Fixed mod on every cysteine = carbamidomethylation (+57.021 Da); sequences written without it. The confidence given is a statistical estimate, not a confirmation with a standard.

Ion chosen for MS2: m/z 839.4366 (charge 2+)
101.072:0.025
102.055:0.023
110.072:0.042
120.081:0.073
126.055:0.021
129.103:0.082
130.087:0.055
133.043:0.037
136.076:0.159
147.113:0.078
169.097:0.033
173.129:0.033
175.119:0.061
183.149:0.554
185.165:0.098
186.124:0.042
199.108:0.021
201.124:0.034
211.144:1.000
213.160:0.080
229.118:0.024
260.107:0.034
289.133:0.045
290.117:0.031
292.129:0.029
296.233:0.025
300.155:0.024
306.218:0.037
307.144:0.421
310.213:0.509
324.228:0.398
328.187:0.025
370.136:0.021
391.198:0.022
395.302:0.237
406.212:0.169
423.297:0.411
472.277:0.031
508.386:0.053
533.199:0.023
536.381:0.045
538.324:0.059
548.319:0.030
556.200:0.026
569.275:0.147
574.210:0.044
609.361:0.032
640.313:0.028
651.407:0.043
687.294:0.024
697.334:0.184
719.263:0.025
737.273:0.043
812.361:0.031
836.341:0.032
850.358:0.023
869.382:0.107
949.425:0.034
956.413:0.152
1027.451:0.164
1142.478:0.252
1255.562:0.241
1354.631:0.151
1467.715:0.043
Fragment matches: 211.144 = b2, 183.149 = a2, 310.213 = internal-PIV, 307.144 = y2, 423.297 = b4, 324.228 = b3, 1142.478 = y11, 1255.562 = y12, 395.302 = a4, 697.334 = y6, 406.212 = y3, 1027.451 = y10, 136.076 = Imm-Y, 956.413 = y9, 1354.631 = y13, 569.275 = y4, 869.382 = y8, 185.165 = internal-IV-CO, 129.103 = y1-H2O, 213.160 = internal-IV, 147.113 = y1, 538.324 = internal-PIVID, 130.087 = y1-NH3, 508.386 = a5, 536.381 = b5, 289.133 = y2-H2O, 1467.715 = y14, 651.407 = b6, 133.043 = Imm-C(cam), 306.218 = b3-H2O, 201.124 = internal-ID-CO, 260.107 = internal-VC, 609.361 = internal-PIVIDA, 812.361 = y7, 290.117 = y2-NH3, 292.129 = internal-GAY, 640.313 = y5, 328.187 = internal-VID, 296.233 = a3, 229.118 = internal-ID, 300.155 = internal-IDA, 391.198 = internal-GAYV
Peptide candidates:
1. LPIVIDASGDGAYVCK [99%]
Modifications: only the fixed ones
Theoretical neutral mass: 1676.8444 Da
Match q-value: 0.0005
Neutral mass: 1676.859 Da
Order taken from the database: L1-P2

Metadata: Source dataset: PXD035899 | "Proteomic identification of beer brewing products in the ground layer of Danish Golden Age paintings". Palaeoproteomic analysis of the ground layer of canvas paintings from the Danish Golden Age, to identify the protein-based materials used. Samples from ten paintings were digested and measured by LC-MS/MS alongside laboratory blanks, and the data were also processed with a metabolomics workflow. Sample details: material: painting ground layer (canvas). Proteins were subjected to digestion with trypsin. MS/MS on Q Exactive HF, fragmentation by HCD.